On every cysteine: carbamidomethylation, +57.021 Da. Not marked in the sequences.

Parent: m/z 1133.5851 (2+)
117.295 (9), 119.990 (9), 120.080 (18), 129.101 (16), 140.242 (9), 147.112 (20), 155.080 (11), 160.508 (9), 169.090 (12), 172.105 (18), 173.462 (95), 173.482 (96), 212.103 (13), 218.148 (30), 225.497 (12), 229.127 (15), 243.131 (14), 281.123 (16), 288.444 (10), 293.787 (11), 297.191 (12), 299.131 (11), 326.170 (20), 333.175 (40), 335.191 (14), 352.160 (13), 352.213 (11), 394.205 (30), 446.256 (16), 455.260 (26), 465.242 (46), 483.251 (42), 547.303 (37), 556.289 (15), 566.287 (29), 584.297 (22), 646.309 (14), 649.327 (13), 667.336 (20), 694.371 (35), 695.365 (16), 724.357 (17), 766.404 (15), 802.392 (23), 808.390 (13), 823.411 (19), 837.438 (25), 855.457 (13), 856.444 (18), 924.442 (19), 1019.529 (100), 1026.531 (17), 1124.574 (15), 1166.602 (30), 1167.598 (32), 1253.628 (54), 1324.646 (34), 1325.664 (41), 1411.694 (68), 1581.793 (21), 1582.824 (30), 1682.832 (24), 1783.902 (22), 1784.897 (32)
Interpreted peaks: 147.11: y1, 218.15: y2, 333.18: y3, 446.26: y4, 547.30: y5, 694.37: y6, 823.41: y7, 1019.53: y9, 1166.60: y10, 1253.63: y11, 1411.69: y13, 1581.79: y15, 1682.83: y16, 1783.90: y17, 483.25: b6, 584.30: b7, 855.46: b10, 129.10: y1-H2O, 352.16: b5-H2O, 465.24: b6-H2O, 566.29: b7-H2O, 667.34: b8-H2O, 724.36: b9-H2O, 837.44: b10-H2O, 455.26: a6, 1124.57: precursor-H2O^2, 155.08: int(GP), 212.10: int(GPG), 299.13: int(SGPG), 326.17: int(PVE), 120.08: immonium F, 1167.60: y10 13C, 1784.90: y17 13C
Assignment: ASGPGLTTGLSASFPVEFTIDAK (confidence 99%)
Mods: none
Elemental formula: C102H160N24O34
Monoisotopic mass: 2265.1529 Da
Intensity explained: 58%
Cleavages seen: 14 of 22
Protein: Filamin-B (H4Q32_023159, A0ABQ8M7X5)
Location: 1465-1487
Organism: Labeo rohita
Precursor neutral mass: 2265.156 Da
Order not shown by the fragments: A1-L6, G9-L10, S11-A12, P15-V16

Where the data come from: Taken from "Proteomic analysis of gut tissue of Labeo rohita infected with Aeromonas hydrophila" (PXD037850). Source organism: Labeo rohita. Conditions of this sample: material: intestine tissue; treatment: vehicle (PBS injection); time: 48 hours post infection. The digesting enzyme was trypsin. How were the spectra acquired? On Orbitrap Fusion, using HCD.